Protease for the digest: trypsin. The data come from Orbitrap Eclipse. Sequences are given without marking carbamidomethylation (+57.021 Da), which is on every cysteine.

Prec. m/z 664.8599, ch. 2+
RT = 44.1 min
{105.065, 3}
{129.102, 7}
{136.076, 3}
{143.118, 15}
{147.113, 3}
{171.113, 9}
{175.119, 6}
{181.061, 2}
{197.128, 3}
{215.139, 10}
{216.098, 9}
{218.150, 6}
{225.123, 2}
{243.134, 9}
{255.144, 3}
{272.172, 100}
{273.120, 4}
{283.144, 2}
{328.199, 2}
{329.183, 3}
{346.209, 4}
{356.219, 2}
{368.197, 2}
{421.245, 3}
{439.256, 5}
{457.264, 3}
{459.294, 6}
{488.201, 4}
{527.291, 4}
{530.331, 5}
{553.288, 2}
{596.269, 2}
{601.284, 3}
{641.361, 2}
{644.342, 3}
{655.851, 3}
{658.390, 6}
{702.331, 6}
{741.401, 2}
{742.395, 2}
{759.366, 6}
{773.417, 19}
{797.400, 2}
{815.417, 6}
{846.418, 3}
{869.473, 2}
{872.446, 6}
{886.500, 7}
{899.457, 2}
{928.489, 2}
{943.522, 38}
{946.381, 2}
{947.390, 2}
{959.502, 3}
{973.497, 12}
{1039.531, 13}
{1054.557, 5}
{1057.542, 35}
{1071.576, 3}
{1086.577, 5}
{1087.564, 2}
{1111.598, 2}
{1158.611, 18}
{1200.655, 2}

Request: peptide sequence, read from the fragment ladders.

Precursor: m/z 664.8599; charge: 2+; neutral mass: 1327.705 Da.

y-ion series, C-terminus onward, starting at 19.018 (water plus a proton):
y1 147.113: +128.095 = K
y2 218.150: +71.037 = A
y3 346.209: +128.059 = Q
y4 459.294: +113.085 = L/I
y5 530.331: +71.037 = A
y6 658.390: +128.059 = Q
y7 773.417: +115.027 = D
y8 886.500: +113.083 = L/I
y9 943.522: +57.022 = G
y10 1071.576: +128.054 = Q
y11 1158.611: +87.035 = S
Final y -> MH+: 170.10 = a gap consistent with A + V, or G + L/I

Partial sequence: [170.10 Da]SQGLDQALQAK. L stands for leucine or isoleucine, which have the same mass.

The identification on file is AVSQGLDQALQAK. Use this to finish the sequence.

170.10 Da is AV, whose residues add up to 170.106.
Its calculated mass is 1327.710 Da, and the precursor gives 1327.705.

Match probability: 0.99
Peaks accounted for:
y1+ 147.113
y2+ 218.150
y3+ 346.209
y4+ 459.294
y5+ 530.331
y6+ 658.390
y7+ 773.417
y8+ 886.500
y9+ 943.522
y10+ 1071.576
y11+ 1158.611
b2+ 171.113
y1-H2O+ 129.102
y3-H2O+ 328.199
y3-NH3+ 329.183
y6-NH3+ 641.361
y8-NH3+ 869.473
y10-NH3+ 1054.557
y10-H2O++ 527.291
b4-H2O+ 368.197
a2+ 143.118
int SQG 273.120